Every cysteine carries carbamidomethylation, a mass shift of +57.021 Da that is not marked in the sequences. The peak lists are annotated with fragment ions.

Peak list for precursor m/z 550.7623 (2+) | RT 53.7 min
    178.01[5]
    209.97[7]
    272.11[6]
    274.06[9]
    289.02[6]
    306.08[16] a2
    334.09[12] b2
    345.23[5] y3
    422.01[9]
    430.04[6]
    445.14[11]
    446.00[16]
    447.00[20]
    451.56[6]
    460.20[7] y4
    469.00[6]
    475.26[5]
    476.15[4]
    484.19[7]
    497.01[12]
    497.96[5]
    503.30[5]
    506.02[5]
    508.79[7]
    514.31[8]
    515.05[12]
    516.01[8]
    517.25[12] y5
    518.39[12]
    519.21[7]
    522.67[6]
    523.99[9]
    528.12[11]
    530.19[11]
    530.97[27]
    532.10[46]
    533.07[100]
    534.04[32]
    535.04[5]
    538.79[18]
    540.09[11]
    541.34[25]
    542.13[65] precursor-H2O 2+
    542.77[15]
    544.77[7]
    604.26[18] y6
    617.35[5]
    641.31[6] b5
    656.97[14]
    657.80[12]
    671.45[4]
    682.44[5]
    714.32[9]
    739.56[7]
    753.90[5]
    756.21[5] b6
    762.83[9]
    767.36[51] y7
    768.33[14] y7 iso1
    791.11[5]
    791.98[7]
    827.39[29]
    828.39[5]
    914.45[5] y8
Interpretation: WFYSGDIGR (high)
Monoisotopic mass: 1099.5087 Da
Bond coverage: 6 of 8
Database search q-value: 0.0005

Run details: Peptides were produced with trypsin as the protease. Tandem mass spectra were obtained by CID. MS2 resolution: low (0.5 m/z tolerance).